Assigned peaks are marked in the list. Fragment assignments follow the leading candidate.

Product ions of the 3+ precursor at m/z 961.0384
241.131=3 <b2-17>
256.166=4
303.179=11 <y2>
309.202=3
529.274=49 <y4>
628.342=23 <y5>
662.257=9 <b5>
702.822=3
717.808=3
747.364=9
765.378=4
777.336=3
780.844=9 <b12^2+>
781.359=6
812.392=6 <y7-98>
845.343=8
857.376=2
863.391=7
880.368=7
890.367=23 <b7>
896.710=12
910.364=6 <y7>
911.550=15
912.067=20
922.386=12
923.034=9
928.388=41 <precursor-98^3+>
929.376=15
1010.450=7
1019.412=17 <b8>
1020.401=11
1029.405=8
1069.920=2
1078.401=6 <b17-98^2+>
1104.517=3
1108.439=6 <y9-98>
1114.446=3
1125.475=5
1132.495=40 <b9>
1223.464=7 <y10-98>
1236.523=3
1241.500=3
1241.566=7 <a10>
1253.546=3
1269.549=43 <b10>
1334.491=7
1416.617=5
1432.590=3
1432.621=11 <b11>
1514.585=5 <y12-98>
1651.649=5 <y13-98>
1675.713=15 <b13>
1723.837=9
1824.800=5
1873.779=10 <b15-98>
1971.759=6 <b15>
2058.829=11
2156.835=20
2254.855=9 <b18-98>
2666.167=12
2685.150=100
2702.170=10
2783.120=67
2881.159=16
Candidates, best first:
1. TRC(cam)EDLDELHYQDT(ph)DS(ph)DVPEQR (confidence 0.99)
Mods: carbamidomethylation on C3, phosphorylation on T14 and phosphorylation on S16 | Monoisotopic mass: 2880.0947 Da | Error: -0.5 ppm | Backbone bonds with an ion: 12 of 21 | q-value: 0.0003 | Protein match: Myb-related protein B (MYBL2, P10244) | Location: 5-26 | Organism: Homo sapiens | Observed mass: 2880.093 Da | Order taken from the database: T1-D5, L6-D7, T14-D15, S16-D17, P19-E20, Q21-R22

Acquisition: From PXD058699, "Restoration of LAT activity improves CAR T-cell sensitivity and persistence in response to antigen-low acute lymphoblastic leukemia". The biological source of the sample is Homo sapiens. The proteins had been digested by trypsin. The data come from Q Exactive HF-X. Charge deconvolution was applied to those fragments whose charge was readable.